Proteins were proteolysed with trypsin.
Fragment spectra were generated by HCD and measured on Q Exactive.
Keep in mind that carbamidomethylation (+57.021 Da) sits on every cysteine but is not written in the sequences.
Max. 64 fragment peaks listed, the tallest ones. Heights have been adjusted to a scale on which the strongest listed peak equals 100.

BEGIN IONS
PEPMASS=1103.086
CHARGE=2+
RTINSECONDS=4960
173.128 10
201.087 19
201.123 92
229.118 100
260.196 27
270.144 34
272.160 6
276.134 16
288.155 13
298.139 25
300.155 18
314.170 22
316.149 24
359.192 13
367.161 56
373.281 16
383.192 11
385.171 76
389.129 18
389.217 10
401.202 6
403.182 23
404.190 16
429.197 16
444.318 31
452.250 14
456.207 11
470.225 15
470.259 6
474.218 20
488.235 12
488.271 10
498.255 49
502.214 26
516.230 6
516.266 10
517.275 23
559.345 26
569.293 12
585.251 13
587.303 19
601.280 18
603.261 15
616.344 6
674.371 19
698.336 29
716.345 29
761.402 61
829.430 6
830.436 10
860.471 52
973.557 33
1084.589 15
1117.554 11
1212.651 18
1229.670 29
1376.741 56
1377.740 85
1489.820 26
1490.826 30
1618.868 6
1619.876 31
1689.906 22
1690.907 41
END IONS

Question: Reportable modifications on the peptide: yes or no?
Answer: No modification to report.

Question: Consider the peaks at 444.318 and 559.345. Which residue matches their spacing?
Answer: The gap amounts to 115.027; the matching residue is aspartate (D) at residue mass 115.027.

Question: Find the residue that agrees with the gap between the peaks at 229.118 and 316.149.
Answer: The distance between the peaks is 87.031, which fits the residue mass of serine (S), 87.032.

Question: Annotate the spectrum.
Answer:
mz,ion
260.196,y2
373.281,y3
444.318,y4
559.345,y5
674.371,y6
761.402,y7
860.471,y8
973.557,y9
1229.670,y11
1376.741,y12
1489.820,y13
1618.868,y14
1689.906,y15
229.118,b2
316.149,b3
403.182,b4
516.266,b5
587.303,b6
716.345,b7
829.430,b8
1084.589,y10-NH3
1212.651,y11-NH3
298.139,b3-H2O
385.171,b4-H2O
498.255,b5-H2O
569.293,b6-H2O
698.336,b7-H2O
201.123,a2
288.155,a3
488.271,a5
201.087,internal-AE
272.160,internal-SIA
276.134,internal-FQ
300.155,internal-DAL
314.170,internal-IAE
359.192,internal-SSIA
389.129,internal-SDDA
389.217,internal-IFQ
401.202,internal-SIAE
404.190,internal-FQQ
517.275,internal-IFQQ
1377.740,y12 M+1
1490.826,y13 M+1
1690.907,y15 M+1

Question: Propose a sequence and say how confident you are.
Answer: DISSIAEIFQQIVSDDALIK
Confidence: 99%

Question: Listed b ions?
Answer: b2, b3, b4, b5, b6, b7 and b8.